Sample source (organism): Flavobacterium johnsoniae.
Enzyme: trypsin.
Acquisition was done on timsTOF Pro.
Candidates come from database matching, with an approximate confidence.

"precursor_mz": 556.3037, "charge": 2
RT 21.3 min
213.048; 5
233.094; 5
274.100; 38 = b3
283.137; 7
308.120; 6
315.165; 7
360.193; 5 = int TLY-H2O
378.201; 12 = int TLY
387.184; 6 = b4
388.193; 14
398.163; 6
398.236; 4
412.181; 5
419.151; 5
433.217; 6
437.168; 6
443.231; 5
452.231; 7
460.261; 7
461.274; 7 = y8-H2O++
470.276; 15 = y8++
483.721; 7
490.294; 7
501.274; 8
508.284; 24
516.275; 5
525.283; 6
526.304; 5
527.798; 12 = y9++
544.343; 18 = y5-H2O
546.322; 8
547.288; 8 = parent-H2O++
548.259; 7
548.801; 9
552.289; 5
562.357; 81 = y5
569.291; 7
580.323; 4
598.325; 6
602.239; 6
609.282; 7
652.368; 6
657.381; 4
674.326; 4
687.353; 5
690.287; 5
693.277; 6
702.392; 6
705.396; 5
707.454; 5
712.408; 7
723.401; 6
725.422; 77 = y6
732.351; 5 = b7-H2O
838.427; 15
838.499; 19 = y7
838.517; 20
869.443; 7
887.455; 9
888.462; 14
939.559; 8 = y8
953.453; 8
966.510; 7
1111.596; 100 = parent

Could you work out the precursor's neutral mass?
1110.593 Da, found by subtracting 1.00728 from the m/z and multiplying the difference by 2.

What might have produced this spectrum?
  GDTLYSISKK (very high, 99%)

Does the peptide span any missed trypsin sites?
Missed sites: 1, after K9.

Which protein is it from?
Peptidoglycan hydrolase (SAMN05444388_11381, A0A1M5UBY8), residues 261 to 270 (other genes whose proteins hold it: 1).

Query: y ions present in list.
y5, y6, y7, y8 and y9.